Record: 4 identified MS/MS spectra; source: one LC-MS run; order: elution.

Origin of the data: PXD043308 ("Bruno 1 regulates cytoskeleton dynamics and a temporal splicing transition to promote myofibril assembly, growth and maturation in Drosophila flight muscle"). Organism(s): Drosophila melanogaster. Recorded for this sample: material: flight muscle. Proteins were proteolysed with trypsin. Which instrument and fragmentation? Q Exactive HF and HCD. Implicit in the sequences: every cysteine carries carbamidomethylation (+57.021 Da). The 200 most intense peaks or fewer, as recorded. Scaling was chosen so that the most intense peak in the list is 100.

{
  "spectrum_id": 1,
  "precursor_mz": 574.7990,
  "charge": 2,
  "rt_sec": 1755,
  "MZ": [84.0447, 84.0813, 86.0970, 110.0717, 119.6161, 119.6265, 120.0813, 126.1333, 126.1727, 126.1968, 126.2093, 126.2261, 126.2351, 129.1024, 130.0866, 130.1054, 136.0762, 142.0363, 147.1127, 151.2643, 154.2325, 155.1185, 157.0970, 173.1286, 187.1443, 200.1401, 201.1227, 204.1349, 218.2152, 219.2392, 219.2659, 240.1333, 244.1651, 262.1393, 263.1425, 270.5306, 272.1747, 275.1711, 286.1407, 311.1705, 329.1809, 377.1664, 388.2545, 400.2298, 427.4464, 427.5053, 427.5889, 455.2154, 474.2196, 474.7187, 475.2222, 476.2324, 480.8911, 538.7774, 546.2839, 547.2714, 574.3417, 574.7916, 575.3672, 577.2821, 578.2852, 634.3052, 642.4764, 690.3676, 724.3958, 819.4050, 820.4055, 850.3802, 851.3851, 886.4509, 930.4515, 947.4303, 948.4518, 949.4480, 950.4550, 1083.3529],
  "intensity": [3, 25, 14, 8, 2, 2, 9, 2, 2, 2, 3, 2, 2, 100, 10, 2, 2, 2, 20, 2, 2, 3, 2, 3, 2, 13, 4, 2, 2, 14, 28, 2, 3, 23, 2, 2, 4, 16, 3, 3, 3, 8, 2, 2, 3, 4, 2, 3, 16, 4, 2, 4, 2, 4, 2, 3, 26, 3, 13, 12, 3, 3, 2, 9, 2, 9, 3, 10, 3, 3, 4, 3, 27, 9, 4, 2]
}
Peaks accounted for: {"84.0447": "imm E-H2O", "84.0813": "imm K-NH3", "86.0970": "imm L/I", "129.1024": "y1-H2O", "130.0866": "y1-NH3", "130.1054": "y1-H2O isotope", "147.1127": "y1", "200.1401": "b2", "262.1393": "y2", "263.1425": "y2 isotope", "311.1705": "b3-H2O", "329.1809": "b3", "377.1664": "y3", "476.2324": "y4", "538.7774": "y9++", "577.2821": "y5", "578.2852": "y5 isotope", "690.3676": "y6", "819.4050": "y7", "820.4055": "y7 isotope", "886.4509": "b8", "948.4518": "y8", "949.4480": "y8 isotope", "950.4550": "y8 2nd isotope"}
Proposed sequence: AKEEITVDDK as its M+1 isotope
Confidence: 0.99
PTMs: none | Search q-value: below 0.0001 | Measured neutral mass: 1147.583 Da (M+1 peak) | Residues whose order the peaks leave open: none

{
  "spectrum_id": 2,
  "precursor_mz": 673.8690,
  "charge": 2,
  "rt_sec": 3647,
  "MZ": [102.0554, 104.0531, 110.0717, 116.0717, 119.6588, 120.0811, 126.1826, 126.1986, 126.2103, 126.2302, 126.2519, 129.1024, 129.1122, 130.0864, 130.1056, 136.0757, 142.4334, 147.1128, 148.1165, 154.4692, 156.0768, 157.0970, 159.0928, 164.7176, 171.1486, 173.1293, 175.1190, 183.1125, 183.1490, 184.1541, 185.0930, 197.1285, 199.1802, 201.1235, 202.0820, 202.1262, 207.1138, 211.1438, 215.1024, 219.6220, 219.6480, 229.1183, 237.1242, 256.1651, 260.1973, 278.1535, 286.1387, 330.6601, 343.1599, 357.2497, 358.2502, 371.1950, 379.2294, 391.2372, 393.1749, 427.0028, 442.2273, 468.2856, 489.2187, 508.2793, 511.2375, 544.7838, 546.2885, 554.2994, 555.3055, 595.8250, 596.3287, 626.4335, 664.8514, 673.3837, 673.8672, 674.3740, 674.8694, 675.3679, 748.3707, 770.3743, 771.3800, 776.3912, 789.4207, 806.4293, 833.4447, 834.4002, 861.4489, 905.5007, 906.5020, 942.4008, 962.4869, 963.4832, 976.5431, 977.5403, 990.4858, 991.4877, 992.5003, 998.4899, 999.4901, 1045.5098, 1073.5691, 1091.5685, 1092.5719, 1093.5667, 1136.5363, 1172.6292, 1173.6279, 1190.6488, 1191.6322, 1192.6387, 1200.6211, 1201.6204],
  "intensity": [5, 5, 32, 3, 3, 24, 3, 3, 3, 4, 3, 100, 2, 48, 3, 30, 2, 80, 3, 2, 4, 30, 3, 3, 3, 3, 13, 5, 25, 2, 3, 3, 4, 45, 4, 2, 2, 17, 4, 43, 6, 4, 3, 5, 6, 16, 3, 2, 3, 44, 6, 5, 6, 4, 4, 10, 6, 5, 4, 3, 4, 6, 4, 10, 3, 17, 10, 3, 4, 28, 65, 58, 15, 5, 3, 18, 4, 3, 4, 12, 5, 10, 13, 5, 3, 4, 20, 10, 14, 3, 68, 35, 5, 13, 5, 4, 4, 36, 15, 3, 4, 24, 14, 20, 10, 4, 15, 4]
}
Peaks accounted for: {"129.1024": "a2", "130.0864": "y1-NH3", "130.1056": "a2 isotope", "147.1128": "y1", "148.1165": "y1 isotope", "157.0970": "b2", "183.1490": "int PI-CO", "184.1541": "int PI-CO isotope", "211.1438": "int PI", "215.1024": "int VD", "256.1651": "b3", "260.1973": "y2", "286.1387": "int VDA", "357.2497": "y3", "358.2502": "y3 isotope", "371.1950": "b4", "442.2273": "b5", "508.2793": "y4", "546.2885": "y10++", "595.8250": "y11++", "596.3287": "y11++ isotope", "673.8672": "precursor++", "674.3740": "precursor++ isotope", "674.8694": "precursor++ 2nd isotope", "675.3679": "precursor++ 3rd isotope", "905.5007": "y8", "906.5020": "y8 isotope", "962.4869": "a10", "963.4832": "a10 isotope", "976.5431": "y9", "977.5403": "y9 isotope", "990.4858": "b10", "991.4877": "b10 isotope", "1073.5691": "y10-H2O", "1091.5685": "y10", "1092.5719": "y10 isotope", "1093.5667": "y10 2nd isotope", "1172.6292": "y11-H2O", "1173.6279": "y11-H2O isotope", "1190.6488": "y11", "1200.6211": "b12", "1201.6204": "b12 isotope"}
Proposed sequence: GVVDAVNALEPIK plus a sodium ion in place of a proton (+21.982 Da), site not determined
Confidence: 0.90
Measured neutral mass: 1345.723 Da

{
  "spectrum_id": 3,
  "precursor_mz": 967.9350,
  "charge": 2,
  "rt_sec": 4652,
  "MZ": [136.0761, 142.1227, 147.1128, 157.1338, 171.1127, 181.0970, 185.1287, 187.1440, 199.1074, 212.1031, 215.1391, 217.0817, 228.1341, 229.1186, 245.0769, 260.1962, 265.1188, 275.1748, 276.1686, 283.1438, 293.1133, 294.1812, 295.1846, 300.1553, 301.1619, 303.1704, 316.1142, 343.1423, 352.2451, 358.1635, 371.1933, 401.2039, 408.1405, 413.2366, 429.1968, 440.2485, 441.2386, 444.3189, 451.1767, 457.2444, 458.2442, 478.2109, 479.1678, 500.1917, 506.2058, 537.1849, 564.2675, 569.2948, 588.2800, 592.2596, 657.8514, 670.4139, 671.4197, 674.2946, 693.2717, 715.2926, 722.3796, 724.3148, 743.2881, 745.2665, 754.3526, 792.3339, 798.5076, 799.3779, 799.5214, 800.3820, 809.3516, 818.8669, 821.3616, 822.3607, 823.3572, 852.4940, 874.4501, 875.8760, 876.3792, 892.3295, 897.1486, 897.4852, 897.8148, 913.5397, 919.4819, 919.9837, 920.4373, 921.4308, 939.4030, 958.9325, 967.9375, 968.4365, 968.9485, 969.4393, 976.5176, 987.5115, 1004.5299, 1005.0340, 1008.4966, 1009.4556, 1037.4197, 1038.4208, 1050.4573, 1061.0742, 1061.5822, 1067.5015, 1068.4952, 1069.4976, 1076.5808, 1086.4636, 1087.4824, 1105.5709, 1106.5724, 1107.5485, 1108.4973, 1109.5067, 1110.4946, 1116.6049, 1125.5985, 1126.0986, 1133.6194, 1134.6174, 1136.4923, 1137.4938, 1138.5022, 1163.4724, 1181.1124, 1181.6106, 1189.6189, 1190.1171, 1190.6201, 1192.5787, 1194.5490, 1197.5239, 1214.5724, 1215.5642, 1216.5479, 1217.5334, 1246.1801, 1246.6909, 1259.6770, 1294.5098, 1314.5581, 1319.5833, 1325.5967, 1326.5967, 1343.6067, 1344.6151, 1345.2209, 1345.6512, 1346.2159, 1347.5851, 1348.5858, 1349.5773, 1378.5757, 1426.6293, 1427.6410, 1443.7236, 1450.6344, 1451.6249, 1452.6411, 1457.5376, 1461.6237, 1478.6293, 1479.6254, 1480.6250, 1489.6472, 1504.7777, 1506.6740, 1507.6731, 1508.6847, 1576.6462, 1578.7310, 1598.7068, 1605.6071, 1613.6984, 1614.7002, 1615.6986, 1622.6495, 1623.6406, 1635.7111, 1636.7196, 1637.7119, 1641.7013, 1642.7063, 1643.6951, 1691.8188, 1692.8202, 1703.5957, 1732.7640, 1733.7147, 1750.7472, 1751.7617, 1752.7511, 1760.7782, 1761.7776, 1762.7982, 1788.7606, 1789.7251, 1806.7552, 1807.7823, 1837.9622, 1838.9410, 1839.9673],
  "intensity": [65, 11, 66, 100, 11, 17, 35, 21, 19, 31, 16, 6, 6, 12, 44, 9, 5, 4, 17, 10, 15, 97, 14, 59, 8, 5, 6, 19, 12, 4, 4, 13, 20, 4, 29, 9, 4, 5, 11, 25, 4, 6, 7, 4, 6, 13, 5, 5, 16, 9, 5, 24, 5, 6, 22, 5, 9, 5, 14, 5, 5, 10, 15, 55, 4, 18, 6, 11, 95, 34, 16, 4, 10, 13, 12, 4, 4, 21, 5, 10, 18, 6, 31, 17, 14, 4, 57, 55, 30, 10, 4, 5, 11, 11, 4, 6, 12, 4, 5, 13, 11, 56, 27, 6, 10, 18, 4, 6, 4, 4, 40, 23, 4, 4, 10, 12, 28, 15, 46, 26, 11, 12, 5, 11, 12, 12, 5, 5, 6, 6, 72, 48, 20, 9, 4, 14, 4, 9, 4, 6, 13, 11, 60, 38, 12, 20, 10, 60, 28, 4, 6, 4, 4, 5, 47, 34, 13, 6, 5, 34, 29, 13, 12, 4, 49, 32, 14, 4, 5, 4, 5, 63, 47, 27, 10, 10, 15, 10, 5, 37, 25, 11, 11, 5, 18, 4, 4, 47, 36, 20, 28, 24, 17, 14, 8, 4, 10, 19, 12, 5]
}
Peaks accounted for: {"136.0761": "imm Y", "147.1128": "y1", "157.1338": "a2", "185.1287": "b2", "212.1031": "int PN", "217.0817": "int DE-CO", "229.1186": "int ID", "245.0769": "int DE", "265.1188": "int EY-CO", "276.1686": "y2-H2O", "293.1133": "int EY", "294.1812": "y2", "295.1846": "y2 isotope", "300.1553": "b3", "301.1619": "b3 isotope", "343.1423": "int PNM", "358.1635": "int IDE", "401.2039": "a4", "408.1405": "int DEY", "429.1968": "b4", "457.2444": "y3", "458.2442": "y3 isotope", "506.2058": "int PNMY", "564.2675": "a5", "588.2800": "y4", "592.2596": "b5", "715.2926": "a6", "743.2881": "b6", "799.3779": "y6", "800.3820": "y6 isotope", "809.3516": "y12-H2O++", "875.8760": "y13++", "876.3792": "y13++ isotope", "958.9325": "precursor-H2O++", "967.9375": "precursor++", "968.4365": "precursor++ isotope", "1037.4197": "b8", "1038.4208": "b8 isotope", "1108.4973": "a9", "1109.5067": "a9 isotope", "1136.4923": "b9", "1137.4938": "b9 isotope", "1138.5022": "b9 2nd isotope", "1192.5787": "y9", "1319.5833": "a11", "1325.5967": "y10-H2O", "1326.5967": "y10-H2O isotope", "1343.6067": "y10", "1344.6151": "y10 isotope", "1347.5851": "b11", "1348.5858": "b11 isotope", "1450.6344": "a12", "1478.6293": "b12", "1479.6254": "b12 isotope", "1480.6250": "b12 2nd isotope", "1489.6472": "y11-NH3", "1506.6740": "y11", "1507.6731": "y11 isotope", "1508.6847": "y11 2nd isotope", "1613.6984": "a13", "1614.7002": "a13 isotope", "1615.6986": "a13 2nd isotope", "1635.7111": "y12", "1636.7196": "y12 isotope", "1637.7119": "y12 2nd isotope", "1641.7013": "b13", "1642.7063": "b13 isotope", "1733.7147": "y13-NH3", "1750.7472": "y13", "1751.7617": "y13 isotope", "1752.7511": "y13 2nd isotope", "1788.7606": "b14"}
Proposed sequence: AIDEYEFFVPNMYFK and a sodium ion in place of a proton (+21.982 Da), position not fixed by the fragments
Confidence: 0.90
Measured neutral mass: 1933.855 Da

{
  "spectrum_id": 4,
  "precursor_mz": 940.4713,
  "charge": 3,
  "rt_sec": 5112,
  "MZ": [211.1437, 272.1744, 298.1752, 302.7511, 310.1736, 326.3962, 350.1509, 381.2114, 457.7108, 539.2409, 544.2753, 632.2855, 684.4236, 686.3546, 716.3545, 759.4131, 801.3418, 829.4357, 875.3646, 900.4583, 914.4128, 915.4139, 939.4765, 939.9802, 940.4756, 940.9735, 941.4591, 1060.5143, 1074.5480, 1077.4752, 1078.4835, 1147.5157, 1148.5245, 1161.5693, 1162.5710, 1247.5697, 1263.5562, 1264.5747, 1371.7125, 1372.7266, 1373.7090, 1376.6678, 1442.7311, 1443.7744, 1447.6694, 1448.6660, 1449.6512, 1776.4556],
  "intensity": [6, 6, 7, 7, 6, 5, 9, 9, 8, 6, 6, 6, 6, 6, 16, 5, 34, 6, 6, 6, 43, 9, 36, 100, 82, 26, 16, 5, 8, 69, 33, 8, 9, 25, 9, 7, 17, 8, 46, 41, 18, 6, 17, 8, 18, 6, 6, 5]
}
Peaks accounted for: {"211.1437": "int PL", "298.1752": "int PLS", "310.1736": "y2", "350.1509": "int YW", "381.2114": "y3", "457.7108": "b7++", "539.2409": "b8++", "544.2753": "y4", "632.2855": "b9++", "686.3546": "y13++", "716.3545": "y6", "801.3418": "b6", "829.4357": "y7", "914.4128": "b7", "915.4139": "b7 isotope", "1074.5480": "y10", "1077.4752": "b8", "1078.4835": "b8 isotope", "1161.5693": "y11", "1162.5710": "y11 isotope", "1263.5562": "b9", "1371.7125": "y13", "1372.7266": "y13 isotope", "1376.6678": "b10", "1442.7311": "y14", "1447.6694": "b11", "1448.6660": "b11 isotope"}
Proposed sequence: HFESNWIYWLAPLSSSAITAYAYK as its M+1 isotope
Confidence: 0.99
PTMs: none | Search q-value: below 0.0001 | Measured neutral mass: 2818.392 Da (M+1 peak) | Residues whose order the peaks leave open: H1-W6, P12-L13, S15-A17, T19-A20, Y23-K24